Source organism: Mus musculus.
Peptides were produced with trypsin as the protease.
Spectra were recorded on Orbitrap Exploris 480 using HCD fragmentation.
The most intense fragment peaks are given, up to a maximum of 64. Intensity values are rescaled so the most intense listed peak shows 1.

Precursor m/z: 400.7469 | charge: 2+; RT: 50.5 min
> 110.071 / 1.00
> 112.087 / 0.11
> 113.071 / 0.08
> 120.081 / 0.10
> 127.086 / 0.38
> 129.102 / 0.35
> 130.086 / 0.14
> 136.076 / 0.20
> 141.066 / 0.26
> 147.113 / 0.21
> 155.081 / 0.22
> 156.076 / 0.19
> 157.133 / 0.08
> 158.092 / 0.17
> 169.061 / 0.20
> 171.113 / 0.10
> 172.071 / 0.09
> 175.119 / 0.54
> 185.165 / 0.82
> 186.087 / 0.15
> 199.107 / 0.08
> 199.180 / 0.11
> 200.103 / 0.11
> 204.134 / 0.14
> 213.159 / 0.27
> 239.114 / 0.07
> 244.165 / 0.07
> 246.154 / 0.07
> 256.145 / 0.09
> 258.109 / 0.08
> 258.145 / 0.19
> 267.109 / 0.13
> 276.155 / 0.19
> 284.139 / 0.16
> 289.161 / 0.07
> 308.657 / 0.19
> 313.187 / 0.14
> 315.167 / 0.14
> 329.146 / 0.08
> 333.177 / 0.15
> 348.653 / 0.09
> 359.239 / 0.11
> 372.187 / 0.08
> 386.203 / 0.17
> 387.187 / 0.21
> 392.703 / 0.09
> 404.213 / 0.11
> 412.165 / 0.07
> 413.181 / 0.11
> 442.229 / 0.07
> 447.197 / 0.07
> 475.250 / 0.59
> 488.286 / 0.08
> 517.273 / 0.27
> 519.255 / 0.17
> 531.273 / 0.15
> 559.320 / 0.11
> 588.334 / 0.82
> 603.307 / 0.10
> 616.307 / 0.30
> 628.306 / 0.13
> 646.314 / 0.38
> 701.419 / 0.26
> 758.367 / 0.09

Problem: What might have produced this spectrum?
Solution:
1. VLIAQEK [almost certain, 99%]

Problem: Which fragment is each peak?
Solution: y1-H2O (129.10) | y1-NH3 (130.09) | y1 (147.11) | a2 (185.17) | b2 (213.16) | y2-H2O (258.15) | y2 (276.16) | IAQ internal (313.19) | AQE internal (329.15) | y3-H2O (386.20) | y3-NH3 (387.19) | y3 (404.21) | IAQE internal (442.23) | y4 (475.25) | y5 (588.33) | y6 (701.42)

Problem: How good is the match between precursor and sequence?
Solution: Expected m/z 400.7475; deviation -1.4 ppm.

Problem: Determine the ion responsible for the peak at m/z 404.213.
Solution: Ion: y3. m/z: 404.213. Corresponds to the last 3 residues (QEK), charge 1+.

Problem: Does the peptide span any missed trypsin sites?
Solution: It has none.

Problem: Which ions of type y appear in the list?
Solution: y1, y2, y3, y4, y5 and y6.